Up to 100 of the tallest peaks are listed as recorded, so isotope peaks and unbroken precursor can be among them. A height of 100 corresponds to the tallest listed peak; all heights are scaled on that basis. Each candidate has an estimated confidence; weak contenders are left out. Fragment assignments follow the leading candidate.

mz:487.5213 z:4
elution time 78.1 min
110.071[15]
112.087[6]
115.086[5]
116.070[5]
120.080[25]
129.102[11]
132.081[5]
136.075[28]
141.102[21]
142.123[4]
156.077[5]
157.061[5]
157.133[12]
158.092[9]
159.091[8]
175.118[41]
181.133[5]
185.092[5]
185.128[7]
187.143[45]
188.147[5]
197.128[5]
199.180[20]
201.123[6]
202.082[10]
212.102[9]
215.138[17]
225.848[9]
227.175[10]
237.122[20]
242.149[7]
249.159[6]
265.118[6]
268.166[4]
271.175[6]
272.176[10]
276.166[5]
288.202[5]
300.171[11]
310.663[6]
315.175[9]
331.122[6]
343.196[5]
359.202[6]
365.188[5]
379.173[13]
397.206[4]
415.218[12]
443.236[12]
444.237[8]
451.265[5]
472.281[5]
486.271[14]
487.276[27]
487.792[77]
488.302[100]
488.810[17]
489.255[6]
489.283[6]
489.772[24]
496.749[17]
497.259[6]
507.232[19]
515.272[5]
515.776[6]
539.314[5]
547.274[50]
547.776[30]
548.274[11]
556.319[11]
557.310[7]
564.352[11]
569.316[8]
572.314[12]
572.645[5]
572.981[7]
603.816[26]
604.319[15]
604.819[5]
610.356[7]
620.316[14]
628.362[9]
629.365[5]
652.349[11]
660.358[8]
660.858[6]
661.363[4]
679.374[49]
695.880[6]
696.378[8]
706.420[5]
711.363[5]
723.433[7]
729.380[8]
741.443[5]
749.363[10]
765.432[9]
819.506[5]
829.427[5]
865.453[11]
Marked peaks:
175.12	y1
569.32	y4
829.43	y6
415.22	y6^2+
496.75	y7^2+
547.27	y8^2+
365.19	y8^3+
603.82	y9^2+
660.36	y10^2+
695.88	y11^2+
215.14	b2
343.20	b3
628.36	b6
741.44	b7
158.09	y1-17
652.35	y5-64
765.43	y6-64
515.27	y8-64^2+
197.13	b2-18
539.31	b5-18
610.36	b6-18
723.43	b7-18
187.14	a2
110.07	imm(H)
112.09	imm(R-17)
136.08	imm(Y)
188.15	a2 isotope
515.78	y8-64^2+ isotope
547.78	y8^2+ isotope
548.27	y8^2+ 2nd isotope
604.32	y9^2+ isotope
604.82	y9^2+ 2nd isotope
629.37	b6 isotope
660.86	y10^2+ isotope
661.36	y10^2+ 2nd isotope
696.38	y11^2+ isotope
Putative peptide: TIQTIALITYLM(+15.99)EHKR (99%)
Calculated mass: 1946.0659 Da
Precursor mass error: -5.0 ppm
Explained intensity: 37%
Cleavages seen: 10 of 15
Order not shown by the fragments: T1-I2, T4-I5, L11-M12, E13-K15

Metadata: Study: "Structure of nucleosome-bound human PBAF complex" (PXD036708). Biological source: Homo sapiens. The sample: strain: Expi293F; material: purified recombinant PBAF complex bound to acetylated nucleosome; treatment: DSS cross-linking with ADP-BeF3. The protease here was trypsin. Fragmentation: HCD; instrument: Q Exactive.